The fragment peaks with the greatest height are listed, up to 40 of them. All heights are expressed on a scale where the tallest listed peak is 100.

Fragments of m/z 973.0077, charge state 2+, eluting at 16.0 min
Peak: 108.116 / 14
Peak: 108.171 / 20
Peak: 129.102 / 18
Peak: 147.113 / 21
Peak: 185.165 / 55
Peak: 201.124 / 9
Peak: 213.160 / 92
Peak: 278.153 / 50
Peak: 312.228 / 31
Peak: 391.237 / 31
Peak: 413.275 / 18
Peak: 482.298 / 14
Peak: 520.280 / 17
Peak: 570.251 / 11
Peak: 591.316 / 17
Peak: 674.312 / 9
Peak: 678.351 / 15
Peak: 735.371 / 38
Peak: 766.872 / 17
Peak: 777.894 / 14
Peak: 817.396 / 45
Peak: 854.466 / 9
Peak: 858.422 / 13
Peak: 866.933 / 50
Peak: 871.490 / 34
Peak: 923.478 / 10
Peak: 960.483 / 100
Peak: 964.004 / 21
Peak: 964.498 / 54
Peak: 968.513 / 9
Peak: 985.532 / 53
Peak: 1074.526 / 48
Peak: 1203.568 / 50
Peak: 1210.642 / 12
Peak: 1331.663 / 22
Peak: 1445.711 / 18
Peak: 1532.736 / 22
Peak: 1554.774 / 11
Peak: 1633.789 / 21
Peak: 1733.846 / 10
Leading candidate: VIVTSNKENPQGSAEIMK
Est. probability: 0.99
Modifications: none; Molecular formula: C82H141N23O29S; Calculated monoisotopic mass: 1943.9986 Da; Mass error: +1.1 ppm; Share of listed intensity explained: 95%; Cleavages seen: 16 of 17; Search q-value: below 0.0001; Observed mass: 1944.001 Da; Residues whose order the peaks leave open: P10-Q11
Matched peaks:
129.102 y1-H2O
147.113 y1
185.165 a2
201.124 int VT
213.160 b2
278.153 y2
312.228 b3
391.237 y3
413.275 b4
482.298 b5-H2O
520.280 y4
570.251 int PQGSAE
591.316 y5
678.351 y6
735.371 y7
766.872 y14^2
777.894 b15^2
817.396 y15^2
854.466 b8-NH3
858.422 y16-NH3^2
866.933 y16^2
871.490 b8
923.478 y17^2
960.483 y9
964.004 precursor-H2O^2
964.498 precursor-NH3^2
968.513 b9-NH3
985.532 b9
1074.526 y10
1203.568 y11
1210.642 b11
1331.663 y12
1445.711 y13
1532.736 y14
1554.774 b15
1633.789 y15

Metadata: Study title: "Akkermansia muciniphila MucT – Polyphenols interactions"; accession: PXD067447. The sample is from Akkermansia muciniphila ATCC BAA-835. Sample details: strain: MucT (ATCC BAA-835); material: cells; medium: basal medium; treatment: vehicle control; time: 12 h. The proteins had been digested by trypsin. How were the spectra acquired? On Orbitrap Exploris 480, using HCD.